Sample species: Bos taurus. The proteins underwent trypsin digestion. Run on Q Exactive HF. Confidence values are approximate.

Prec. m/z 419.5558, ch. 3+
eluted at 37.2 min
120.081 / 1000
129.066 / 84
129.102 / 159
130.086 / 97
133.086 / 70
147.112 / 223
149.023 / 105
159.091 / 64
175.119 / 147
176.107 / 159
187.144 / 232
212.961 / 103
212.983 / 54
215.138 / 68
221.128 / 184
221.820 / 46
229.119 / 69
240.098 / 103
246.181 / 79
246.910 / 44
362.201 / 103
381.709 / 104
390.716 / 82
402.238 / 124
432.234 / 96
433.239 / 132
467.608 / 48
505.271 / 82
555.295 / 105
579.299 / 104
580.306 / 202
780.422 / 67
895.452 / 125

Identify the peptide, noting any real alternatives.
FTLDEKNYVK - 0.99

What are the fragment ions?
147.112 [y1], 246.181 [y2], 780.422 [y6], 390.716 [y6^2], 895.452 [y7], 555.295 [y9^2], 362.201 [b3], 129.102 [y1-H2O], 130.086 [y1-NH3], 381.709 [y6-H2O^2], 221.128 [a2], 187.144 [TL-CO internal], 215.138 [TL internal], 229.119 [LD internal], 120.081 [immonium F]